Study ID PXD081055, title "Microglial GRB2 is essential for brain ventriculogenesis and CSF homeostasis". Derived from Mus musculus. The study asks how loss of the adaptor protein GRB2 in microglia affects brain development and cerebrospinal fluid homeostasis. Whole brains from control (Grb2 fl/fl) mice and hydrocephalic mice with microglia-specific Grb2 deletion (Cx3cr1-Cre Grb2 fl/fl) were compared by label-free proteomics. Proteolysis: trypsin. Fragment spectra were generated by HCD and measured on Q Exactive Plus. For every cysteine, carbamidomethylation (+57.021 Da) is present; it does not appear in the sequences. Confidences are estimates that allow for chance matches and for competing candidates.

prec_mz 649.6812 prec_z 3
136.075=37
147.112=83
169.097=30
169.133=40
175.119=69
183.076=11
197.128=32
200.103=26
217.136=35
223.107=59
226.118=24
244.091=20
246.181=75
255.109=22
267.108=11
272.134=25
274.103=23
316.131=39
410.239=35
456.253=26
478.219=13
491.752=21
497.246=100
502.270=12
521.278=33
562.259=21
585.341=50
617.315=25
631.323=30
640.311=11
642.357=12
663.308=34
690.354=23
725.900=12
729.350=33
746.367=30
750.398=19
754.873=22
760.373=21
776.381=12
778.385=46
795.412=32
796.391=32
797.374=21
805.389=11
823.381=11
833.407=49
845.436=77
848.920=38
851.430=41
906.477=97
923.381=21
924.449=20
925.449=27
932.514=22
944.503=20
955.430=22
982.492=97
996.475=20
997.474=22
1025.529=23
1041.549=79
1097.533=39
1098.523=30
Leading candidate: DRPQPPSKPVVQQEDVK
Match confidence: very strong, 99%
PTMs: none; Elemental formula: C84H139N25O28; Calculated monoisotopic mass: 1946.0221 Da; Share of listed intensity explained: 38%; Cleavages seen: 9 of 16; Protein match: Protein sidekick-2 (Sdk2, Q6V4S5); Location: 1402-1418; Species: Mus musculus; Observed mass: 1946.022 Da
Ion assignments:
147.112  y1
246.181  y2
746.367  y6
845.436  y7
944.503  y8
1041.549  y9
521.278  y9 2+
725.900  y13 2+
272.134  b2
497.246  b4
778.385  b7
906.477  b8
502.270  b9 2+
851.430  b15 2+
255.109  b2-NH3
760.373  b7-H2O
410.239  PPSK internal